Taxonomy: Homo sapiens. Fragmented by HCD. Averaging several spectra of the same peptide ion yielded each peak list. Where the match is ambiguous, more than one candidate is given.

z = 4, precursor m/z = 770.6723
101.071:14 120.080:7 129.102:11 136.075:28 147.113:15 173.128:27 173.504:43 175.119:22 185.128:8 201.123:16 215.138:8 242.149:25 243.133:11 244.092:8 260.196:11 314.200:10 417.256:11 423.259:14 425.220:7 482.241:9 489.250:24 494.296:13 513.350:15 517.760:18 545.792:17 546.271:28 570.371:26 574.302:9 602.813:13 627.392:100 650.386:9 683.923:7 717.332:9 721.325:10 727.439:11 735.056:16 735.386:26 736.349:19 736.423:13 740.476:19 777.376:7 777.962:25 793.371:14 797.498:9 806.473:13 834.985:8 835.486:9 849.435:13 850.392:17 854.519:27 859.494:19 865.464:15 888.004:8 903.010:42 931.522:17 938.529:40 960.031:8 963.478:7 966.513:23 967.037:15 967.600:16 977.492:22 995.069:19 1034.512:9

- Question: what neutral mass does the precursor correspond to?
  3078.660 Da, calculated as (m/z − 1.00728) × 4.

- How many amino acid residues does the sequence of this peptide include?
  27 amino acid residues.

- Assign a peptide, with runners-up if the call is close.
  NSIKDYELQLASYTSGLETLLNIPIKR
Confidence: 0.98

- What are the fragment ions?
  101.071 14 imm. Q
120.080 7 ?
129.102 11 ?
136.075 28 imm. Y
147.113 15 ?
173.128 27 ?
173.504 43 ?
175.119 22 y1
185.128 8 ?
201.123 16 ?
215.138 8 ?
242.149 25 ?
243.133 11 ?
244.092 8 ?
260.196 11 ?
314.200 10 ?
417.256 11 ?
423.259 14 ?
425.220 7 ?
482.241 9 b8²⁺
489.250 24 ?
494.296 13 ?
513.350 15 y4
517.760 18 ?
545.792 17 ?
546.271 28 b9²⁺
570.371 26 ?
574.302 9 ?
602.813 13 b10²⁺
627.392 100 ?
650.386 9 ?
683.923 7 y12²⁺
717.332 9 ?
721.325 10 ?
727.439 11 y13²⁺
735.056 16 ?
735.386 26 ?
736.349 19 ?
736.423 13 ?
740.476 19 y6
777.376 7 ?
777.962 25 y14²⁺
793.371 14 ?
797.498 9 ?
806.473 13 ?
834.985 8 ?
835.486 9 ?
849.435 13 ?
850.392 17 b7
854.519 27 ?
859.494 19 y15²⁺
865.464 15 ?
888.004 8 ?
903.010 42 y16²⁺
931.522 17 ?
938.529 40 y17²⁺
960.031 8 ?
963.478 7 b8
966.513 23 ?
967.037 15 ?
967.600 16 ?
977.492 22 ?
995.069 19 y18²⁺
1034.512 9 ?